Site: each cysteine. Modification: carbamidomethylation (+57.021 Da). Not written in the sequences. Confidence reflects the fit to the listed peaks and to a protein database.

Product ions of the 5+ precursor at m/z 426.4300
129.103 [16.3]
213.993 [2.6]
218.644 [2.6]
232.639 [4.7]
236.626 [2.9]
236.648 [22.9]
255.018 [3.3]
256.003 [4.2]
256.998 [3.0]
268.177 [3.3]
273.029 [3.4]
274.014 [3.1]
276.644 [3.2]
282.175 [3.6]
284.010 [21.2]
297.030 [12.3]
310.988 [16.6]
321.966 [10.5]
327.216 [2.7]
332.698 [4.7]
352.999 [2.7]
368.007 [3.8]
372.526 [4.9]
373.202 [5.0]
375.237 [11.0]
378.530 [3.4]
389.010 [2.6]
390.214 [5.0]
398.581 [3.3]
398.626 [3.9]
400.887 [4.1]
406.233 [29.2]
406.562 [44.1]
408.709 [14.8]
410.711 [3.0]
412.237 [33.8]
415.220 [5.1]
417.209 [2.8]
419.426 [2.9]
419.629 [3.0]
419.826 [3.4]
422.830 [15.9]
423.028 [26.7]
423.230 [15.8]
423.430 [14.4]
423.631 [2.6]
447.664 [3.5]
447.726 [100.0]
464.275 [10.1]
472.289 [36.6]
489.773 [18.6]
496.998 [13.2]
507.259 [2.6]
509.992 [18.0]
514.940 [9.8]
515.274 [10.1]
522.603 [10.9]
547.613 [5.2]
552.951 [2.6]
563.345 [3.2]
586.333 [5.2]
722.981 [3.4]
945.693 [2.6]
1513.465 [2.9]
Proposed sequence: GLRHVTDDQKTYKNPSLR
Estimated confidence: strong, 90%
Alternatives: none in contention
PTMs: none
Elemental formula: C91H150N30O29
Bonds covered: 10 of 17
Neutral mass: 2127.114 Da
Assignments: 447.73 b8++, 472.29 y4, 412.24 y10+++, 423.03 p-NH3^5, 236.65 y4++, 489.77 y8++, 422.83 p-H2O^5, 423.23 p-NH3^5 M+1, 423.43 p-NH3^5 M+2, 375.24 y3, 522.60 y13+++, 464.28 b4, 515.27 b13+++ M+1, 514.94 b13+++, 586.33 y5, 390.21 b7++, 232.64 b4++, 332.70 b6++, 282.18 b5++, 563.35 b5, 327.22 b3, 507.26 int. TYKN, 423.63 p-NH3^5 M+3, 552.95 b14+++

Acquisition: Species sampled: Homo sapiens. Enzymatic digestion was performed using trypsin. Fragmentation method: HCD.